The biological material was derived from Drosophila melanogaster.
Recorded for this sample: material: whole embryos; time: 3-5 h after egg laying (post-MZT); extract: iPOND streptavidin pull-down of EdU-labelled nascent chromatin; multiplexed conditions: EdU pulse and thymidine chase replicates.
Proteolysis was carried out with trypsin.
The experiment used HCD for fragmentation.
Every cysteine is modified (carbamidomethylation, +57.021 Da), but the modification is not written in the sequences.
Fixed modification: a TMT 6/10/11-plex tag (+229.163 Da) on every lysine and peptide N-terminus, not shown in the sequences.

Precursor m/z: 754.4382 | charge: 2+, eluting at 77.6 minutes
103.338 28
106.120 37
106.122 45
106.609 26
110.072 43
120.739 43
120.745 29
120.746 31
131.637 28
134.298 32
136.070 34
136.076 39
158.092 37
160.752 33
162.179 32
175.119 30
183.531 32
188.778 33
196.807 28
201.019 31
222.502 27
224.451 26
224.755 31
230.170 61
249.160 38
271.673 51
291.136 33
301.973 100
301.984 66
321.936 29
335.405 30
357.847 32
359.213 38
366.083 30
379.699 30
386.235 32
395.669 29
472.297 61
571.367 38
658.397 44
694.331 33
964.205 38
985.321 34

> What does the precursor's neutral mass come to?
The calculation (m/z − 1.00728) × 2 returns 1506.862 Da.

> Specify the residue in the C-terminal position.
Arginine, i.e. R.

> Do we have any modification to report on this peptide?
No.

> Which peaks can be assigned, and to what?
175.119 → y1 +R
359.213 → b1 +E
472.297 → b2 +L
571.367 → b3 +V
658.397 → b4 +S
158.092 → y1-NH3
136.076 → immonium Y
230.170 → tag ion

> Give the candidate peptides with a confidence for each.
ELVSVSNVYIR (prob. 98%)

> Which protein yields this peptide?
Cysteine--tRNA ligase, cytoplasmic (CysRS, Q7KN90), residues 514 to 524.

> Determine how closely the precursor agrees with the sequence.
The error is +0.6 ppm relative to the theoretical m/z of 754.4377.